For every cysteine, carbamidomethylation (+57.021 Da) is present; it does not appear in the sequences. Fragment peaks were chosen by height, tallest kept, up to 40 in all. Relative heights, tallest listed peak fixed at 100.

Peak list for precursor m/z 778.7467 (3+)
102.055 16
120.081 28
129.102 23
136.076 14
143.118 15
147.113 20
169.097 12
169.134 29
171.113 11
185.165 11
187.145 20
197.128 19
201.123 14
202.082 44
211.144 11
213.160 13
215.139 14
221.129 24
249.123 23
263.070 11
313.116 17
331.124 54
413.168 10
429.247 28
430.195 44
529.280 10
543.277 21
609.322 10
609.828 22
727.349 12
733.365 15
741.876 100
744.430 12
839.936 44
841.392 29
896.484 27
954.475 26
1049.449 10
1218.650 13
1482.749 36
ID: NSEVILPVPAFNVINGGSHAGNK
Chance of being right: 90%
Elemental formula: C103H164N30O32 | Calculated monoisotopic mass: 2333.2128 Da | Precursor mass error: +2.3 ppm | Share of listed intensity explained: 74% | Taxon: Homo sapiens | Measured neutral mass: 2333.218 Da
Identified fragments: 102.055 (E immonium); 120.081 (F immonium); 129.102 (y1-H2O); 147.113 (y1); 169.097 (internal-PA); 169.134 (internal-PV-CO); 185.165 (internal-VI-CO); 197.128 (internal-PV); 202.082 (b2); 211.144 (internal-LP); 213.160 (internal-VI); 313.116 (b3-H2O); 331.124 (b3); 413.168 (b4-NH3); 430.195 (b4); 529.280 (internal-PAFNV); 543.277 (b5); 727.349 (y8); 733.365 (y15-NH3++); 741.876 (y15++); 839.936 (y17++); 841.392 (y9); 896.484 (y18++); 954.475 (y10); 1482.749 (y15)

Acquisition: Organism(s): Homo sapiens. Sample conditions: material: cell line; strain: SKOV3IP1. Fragmented using HCD.